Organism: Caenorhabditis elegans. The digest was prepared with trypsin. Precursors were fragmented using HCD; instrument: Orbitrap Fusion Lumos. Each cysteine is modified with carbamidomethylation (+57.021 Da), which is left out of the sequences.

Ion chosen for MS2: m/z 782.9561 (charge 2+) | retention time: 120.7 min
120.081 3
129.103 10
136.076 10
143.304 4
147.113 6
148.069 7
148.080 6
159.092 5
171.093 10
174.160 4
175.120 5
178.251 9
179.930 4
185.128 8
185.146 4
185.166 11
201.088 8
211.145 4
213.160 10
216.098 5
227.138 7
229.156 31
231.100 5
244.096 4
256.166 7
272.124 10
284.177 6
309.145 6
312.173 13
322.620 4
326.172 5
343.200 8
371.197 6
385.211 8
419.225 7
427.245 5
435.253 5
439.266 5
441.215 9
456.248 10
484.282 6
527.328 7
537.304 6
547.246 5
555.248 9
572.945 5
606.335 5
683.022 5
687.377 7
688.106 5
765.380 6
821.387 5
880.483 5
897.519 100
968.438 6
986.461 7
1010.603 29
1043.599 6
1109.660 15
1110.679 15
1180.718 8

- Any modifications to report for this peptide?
  No modification to report.

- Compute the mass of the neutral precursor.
  Taking the proton mass 1.00728 off the m/z and then multiplying by 2 gives 1563.898 Da.

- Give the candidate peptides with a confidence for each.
  ALAEAVLPISPISQR
Confidence: very high, 99%

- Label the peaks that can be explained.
  y1 (175.120); b2 (185.128); b3 (256.166); int(AEA) (272.124); int(AEAV) (371.197); b4 (385.211); b5 (456.248); b6-H2O (537.304); y6 (687.377); y8-NH3 (880.483); y8 (897.519); y9 (1010.603); y10 (1109.660); y11 (1180.718)

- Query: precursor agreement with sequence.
  The error is -0.5 ppm, given a calculated m/z of 782.9565.

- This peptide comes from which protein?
  Low-density lipoprotein receptor-related protein (lrp-1, Q04833), residues 737 to 751.

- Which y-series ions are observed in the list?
  y1, y6, y8, y9, y10 and y11.